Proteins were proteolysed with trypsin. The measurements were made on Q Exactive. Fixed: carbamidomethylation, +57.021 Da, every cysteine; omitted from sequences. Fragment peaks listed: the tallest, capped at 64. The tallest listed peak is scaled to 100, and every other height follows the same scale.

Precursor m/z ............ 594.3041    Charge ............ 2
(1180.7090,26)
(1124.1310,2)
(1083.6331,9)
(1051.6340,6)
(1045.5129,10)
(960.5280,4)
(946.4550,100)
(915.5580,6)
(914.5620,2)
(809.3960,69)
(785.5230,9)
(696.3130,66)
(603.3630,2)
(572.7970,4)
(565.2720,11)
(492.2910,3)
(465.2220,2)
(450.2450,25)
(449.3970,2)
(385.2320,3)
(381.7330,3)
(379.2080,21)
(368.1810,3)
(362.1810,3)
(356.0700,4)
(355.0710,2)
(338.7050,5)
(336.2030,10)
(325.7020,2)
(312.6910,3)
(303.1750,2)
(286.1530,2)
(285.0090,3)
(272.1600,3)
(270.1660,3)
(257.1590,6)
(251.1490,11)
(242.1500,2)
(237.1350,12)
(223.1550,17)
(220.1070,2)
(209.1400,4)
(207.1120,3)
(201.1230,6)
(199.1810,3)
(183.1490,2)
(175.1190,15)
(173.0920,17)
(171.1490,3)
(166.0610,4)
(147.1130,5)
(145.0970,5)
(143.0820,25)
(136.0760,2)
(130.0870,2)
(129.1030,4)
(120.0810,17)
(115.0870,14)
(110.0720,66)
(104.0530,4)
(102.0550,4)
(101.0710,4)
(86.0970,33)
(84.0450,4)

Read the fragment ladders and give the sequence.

The neutral mass of the precursor (m/z 594.3041, 2+) is 1186.594 Da.

Series: y; read from: C-terminus; start: water plus a proton (19.018):
y1 175.1190: +156.1012 = R
y2 303.1750: +128.0560 = Q
y3 450.2450: +147.0700 = F
y4 565.2720: +115.0270 = D
y5 696.3130: +131.0410 = M
y6 809.3960: +113.0830 = L/I
y7 946.4550: +137.0590 = H
y8 1045.5129: +99.0579 = V
From the final y ion to the full peptide (MH+): 142.09 = a gap consistent with A + A

The b series is read from the N-terminus and starts from a proton (1.007):
b 143.0820: +142.0747 = a gap consistent with A + A
b 242.1500: +99.0680 = V
b 379.2080: +137.0580 = H
b 492.2910: +113.0830 = L/I

That gives [gap 142.0747]VHLMDFQR; these steps do not settle the rest. L is written for L/I.

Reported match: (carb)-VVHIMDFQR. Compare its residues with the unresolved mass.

The gap of 142.0747 is (carb)-V, calculated 142.074.
Peptide mass: 1186.592 Da (calculated).

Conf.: 85%
Assignments: y7 (946.4550), y6 (809.3960), immonium H (110.0720), y5 (696.3130), immonium L/I (86.0970), b1 (143.0820), y3 (450.2450), b3 (379.2080), int HI-CO (223.1550), immonium F (120.0810), y1 (175.1190), a1 (115.0870), int VH (237.1350), int HI (251.1490), y4 (565.2720), y8 (1045.5129), immonium Q-NH3 (84.0450), int VH-CO (209.1400), immonium Q (101.0710), immonium M (104.0530), b4 (492.2910), y2 (303.1750), b2 (242.1500), y2-NH3 (286.1530), y7-NH3²⁺ (465.2220)